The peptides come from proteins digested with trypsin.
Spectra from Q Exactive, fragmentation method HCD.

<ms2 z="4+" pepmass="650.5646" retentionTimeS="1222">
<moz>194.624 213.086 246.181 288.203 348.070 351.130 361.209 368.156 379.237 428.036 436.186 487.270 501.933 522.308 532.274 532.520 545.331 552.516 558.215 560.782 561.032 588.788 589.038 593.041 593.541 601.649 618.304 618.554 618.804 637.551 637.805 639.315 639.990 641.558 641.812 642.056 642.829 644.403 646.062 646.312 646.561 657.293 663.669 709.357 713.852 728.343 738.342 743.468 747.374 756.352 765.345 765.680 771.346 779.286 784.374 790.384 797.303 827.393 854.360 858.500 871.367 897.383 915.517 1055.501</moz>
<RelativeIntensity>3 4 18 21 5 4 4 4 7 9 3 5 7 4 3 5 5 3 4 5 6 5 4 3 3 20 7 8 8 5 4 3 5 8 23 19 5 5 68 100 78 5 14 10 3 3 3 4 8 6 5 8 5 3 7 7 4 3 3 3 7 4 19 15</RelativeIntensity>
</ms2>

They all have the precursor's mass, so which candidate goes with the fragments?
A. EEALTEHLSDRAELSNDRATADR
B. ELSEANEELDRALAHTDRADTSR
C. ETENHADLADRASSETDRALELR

Option C, ETENHADLADRASSETDRALELR. Matching b and y ions: 0 for A, 0 for B and 13 for C.

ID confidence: 0.99
Interpreted peaks: 213.086 is b2-H2O+, 288.203 is y2+, 379.237 is y6++, 487.270 is y8++, 501.933 is y13+++, 560.782 is y20++++, 561.032 is y20++++ iso1, 593.041 is y21++++, 601.649 is y16+++, 618.304 is y22++++, 618.554 is y22++++ iso1, 618.804 is y22++++ iso2, 639.990 is y17+++, 646.062 is prec-H2O++++, 646.312 is prec-NH3++++, 646.561 is prec-NH3++++ iso1, 663.669 is y18+++, 709.357 is y19+++, 728.343 is b20+++, 747.374 is y20+++, 771.346 is b21+++, 779.286 is b7-H2O+, 790.384 is y21+++, 797.303 is b7+